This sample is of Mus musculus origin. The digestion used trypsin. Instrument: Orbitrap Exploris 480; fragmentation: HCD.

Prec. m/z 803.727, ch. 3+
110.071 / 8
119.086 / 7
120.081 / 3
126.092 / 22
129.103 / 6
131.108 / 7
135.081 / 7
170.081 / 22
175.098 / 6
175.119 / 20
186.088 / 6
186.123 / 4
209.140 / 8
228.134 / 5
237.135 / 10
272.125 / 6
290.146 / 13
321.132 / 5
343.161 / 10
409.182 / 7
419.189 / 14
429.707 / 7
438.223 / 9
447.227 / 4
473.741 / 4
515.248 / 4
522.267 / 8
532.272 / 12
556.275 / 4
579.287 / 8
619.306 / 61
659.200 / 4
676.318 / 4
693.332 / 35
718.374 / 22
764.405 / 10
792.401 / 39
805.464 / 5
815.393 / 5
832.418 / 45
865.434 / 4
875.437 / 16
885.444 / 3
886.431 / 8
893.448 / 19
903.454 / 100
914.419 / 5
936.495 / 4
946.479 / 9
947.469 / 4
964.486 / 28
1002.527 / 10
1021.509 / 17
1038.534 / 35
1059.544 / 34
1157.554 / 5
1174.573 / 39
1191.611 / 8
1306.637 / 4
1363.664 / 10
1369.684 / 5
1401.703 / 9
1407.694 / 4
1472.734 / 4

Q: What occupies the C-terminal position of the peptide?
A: Arginine, i.e. R.

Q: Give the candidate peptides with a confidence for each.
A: HVGDLGNVTAGK(mal)DGVANVSIEDR
Confidence in the match: 0.99

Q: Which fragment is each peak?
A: 110.071 = imm(H); 175.119 = y1; 186.088 = internal AN; 209.140 = a2; 228.134 = internal GVA; 237.135 = b2; 272.125 = internal GK(mal); 290.146 = y2; 343.161 = internal AGK(mal); 409.182 = b4; 419.189 = y3; 438.223 = b9-H2O(2+); 447.227 = b9(2+); 473.741 = b10-H2O(2+); 515.248 = y4-NH3; 522.267 = b5; 532.272 = y4; 579.287 = b6; 619.306 = y5; 693.332 = b7; 718.374 = y6; 764.405 = a8; 792.401 = b8; 815.393 = y7-NH3; 832.418 = y7; 875.437 = b9-H2O; 885.444 = y8-H2O; 886.431 = y8-NH3; 893.448 = b9; 903.454 = y8; 936.495 = a10; 946.479 = b10-H2O; 964.486 = b10; 1002.527 = y9; 1021.509 = b11; 1059.544 = y10; 1157.554 = y11-NH3; 1174.573 = y11

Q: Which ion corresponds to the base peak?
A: Ion: y8. m/z: 903.454. Corresponds to the last 8 residues (ANVSIEDR), charge 1+.

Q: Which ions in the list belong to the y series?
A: y1, y2, y3, y4, y5, y6, y7, y8, y9, y10 and y11.

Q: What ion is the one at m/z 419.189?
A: The peak at m/z 419.189 is assigned to y3, which represents the last 3 residues (EDR), charge 1+.

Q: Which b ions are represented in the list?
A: b2, b4, b5, b6, b7, b8, b9, b10 and b11.